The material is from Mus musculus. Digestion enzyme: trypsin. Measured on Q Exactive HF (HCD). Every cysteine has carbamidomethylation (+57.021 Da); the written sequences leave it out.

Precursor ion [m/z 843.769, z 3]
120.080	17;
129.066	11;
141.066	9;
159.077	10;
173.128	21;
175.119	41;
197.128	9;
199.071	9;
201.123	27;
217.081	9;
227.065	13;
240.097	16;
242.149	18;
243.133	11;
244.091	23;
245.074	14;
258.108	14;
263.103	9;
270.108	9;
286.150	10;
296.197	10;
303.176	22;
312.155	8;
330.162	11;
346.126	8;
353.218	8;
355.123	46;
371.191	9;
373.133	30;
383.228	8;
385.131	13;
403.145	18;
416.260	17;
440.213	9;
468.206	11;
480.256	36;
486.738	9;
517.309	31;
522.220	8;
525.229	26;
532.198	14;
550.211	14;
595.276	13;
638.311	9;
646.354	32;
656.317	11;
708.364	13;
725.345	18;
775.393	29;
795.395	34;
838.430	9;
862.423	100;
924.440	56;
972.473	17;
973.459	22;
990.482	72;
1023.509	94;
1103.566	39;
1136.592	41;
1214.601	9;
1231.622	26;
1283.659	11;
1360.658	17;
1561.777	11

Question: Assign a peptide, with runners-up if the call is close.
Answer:
1. EDQLGLSLLSLEQLQSEETLQR (99%)

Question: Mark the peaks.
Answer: int(LS-CO) 173.128, y1 175.119, int(LS) 201.123, a2 217.081, b2-H2O 227.065, int(EQ-H2O) 240.097, int(QL) 242.149, int(LE) 243.133, int(DQ) 244.091, b2 245.074, int(EQ) 258.108, y2-NH3 286.150, y2 303.176, int(SLE-H2O) 312.155, int(SLE) 330.162, int(SEE) 346.126, b3-H2O 355.123, int(LEQ) 371.191, b3 373.133, y3 416.260, b4-H2O 468.206, y8-H2O²⁺ 486.738, y4 517.309, b5-H2O 525.229, b6-H2O 638.311, y5 646.354, b6 656.317, b7-H2O 725.345, y6 775.393, b8-H2O 838.430, y7 862.423, y8-H2O 972.473, y8-NH3 973.459, y8 990.482, y9 1103.566, y10-NH3 1214.601, y10 1231.622, y11 1360.658

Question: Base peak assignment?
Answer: m/z 862.423: y7, the last 7 residues (SEETLQR), charge 1+.

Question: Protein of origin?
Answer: General transcription and DNA repair factor IIH helicase subunit XPD (Ercc2, O08811), residues 731 to 752.